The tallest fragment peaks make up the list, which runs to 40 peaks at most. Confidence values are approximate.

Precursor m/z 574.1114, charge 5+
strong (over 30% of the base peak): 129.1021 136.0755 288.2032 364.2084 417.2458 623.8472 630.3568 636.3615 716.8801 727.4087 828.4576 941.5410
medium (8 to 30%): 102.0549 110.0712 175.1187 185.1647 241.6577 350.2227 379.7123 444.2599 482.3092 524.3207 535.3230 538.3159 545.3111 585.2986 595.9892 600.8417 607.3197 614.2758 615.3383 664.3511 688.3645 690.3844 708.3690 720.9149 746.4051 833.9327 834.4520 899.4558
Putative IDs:
1) IVHEQKVAGLGNEGYAMKLTPGGVELR, 0.99
Mass error: +1.2 ppm
Intensity explained: 79%
Species: Akkermansia muciniphila
Residues whose order the peaks leave open: I1-H3, E4-Q5, K6-L10, G11-N12, G22-V24
Annotated peaks: y1 = 175.1187 | y2 = 288.2032 | y3 = 417.2458 | y6 = 630.3568 | y7 = 727.4087 | y7^2+ = 364.2084 | y8 = 828.4576 | y9 = 941.5410 | y10^2+ = 535.3230 | y11^2+ = 600.8417 | y12^2+ = 636.3615 | y14^2+ = 746.4051 | b3 = 350.2227 | b5 = 607.3197 | b10^2+ = 538.3159 | b12^2+ = 623.8472 | b13^2+ = 688.3645 | b14^2+ = 716.8801 | b16^2+ = 833.9327 | b17^2+ = 899.4558 | b8-18^2+ = 444.2599 | b12-17^2+ = 615.3383 | b14-17^2+ = 708.3690 | a2 = 185.1647 | Imm-E = 102.0549 | Imm-H = 110.0712 | Imm-Y = 136.0755

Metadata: The sample was obtained from Akkermansia muciniphila ATCC BAA-835. Conditions of this sample: strain: MucT (ATCC BAA-835); material: cells; medium: basal medium; treatment: vehicle control; time: 21 h. Proteins were proteolysed with trypsin. Precursors were fragmented using HCD; instrument: Orbitrap Exploris 480.